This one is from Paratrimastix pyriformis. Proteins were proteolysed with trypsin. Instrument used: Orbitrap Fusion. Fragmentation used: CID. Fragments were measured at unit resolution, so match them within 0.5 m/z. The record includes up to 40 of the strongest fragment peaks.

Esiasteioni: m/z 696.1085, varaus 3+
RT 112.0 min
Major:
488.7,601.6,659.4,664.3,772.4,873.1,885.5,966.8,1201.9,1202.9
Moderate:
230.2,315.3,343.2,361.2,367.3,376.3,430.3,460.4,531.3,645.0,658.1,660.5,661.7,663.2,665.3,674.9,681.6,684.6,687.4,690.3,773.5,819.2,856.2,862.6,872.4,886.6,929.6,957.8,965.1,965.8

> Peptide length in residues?
12 residues in total.

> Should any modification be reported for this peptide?
Yes. To be listed: a TMT 6/10/11-plex tag on the N-terminus, a TMT 6/10/11-plex tag on K11 and a TMT 6/10/11-plex tag on K12.

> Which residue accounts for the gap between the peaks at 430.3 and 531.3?
A residue mass of 101.0, that of threonine (T), matches the observed gap of 101.0.

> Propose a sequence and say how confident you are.
[TMT6plex]-ISTQLIPELEK[TMT6plex]K[TMT6plex] (prob. 0.99)

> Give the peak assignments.
376.3: y1
367.3: y2++
862.6: y3
488.7: y4++
1201.9: y6
601.6: y6++
658.1: y7++
872.4: y11++
343.2: b1
430.3: b2
531.3: b3
659.4: b4
772.4: b5
885.5: b6
856.2: b11++
957.8: y4-H2O
315.3: a1
690.3: precursor-H2O+++
660.5: b4 isotope
773.5: b5 isotope
886.6: b6 isotope
1202.9: y6 isotope

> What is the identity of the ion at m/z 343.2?
It is b1 at m/z 343.2: the first residue (I), charge 1+.

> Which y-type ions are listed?
y1, y2, y3, y4, y6, y7 and y11.

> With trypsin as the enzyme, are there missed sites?
The missed-cleavage count is 1, with no cut after K11.

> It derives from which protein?
40S ribosomal protein S7 (PAPYR_4824, A0ABQ8UJ93), residues 76 to 87.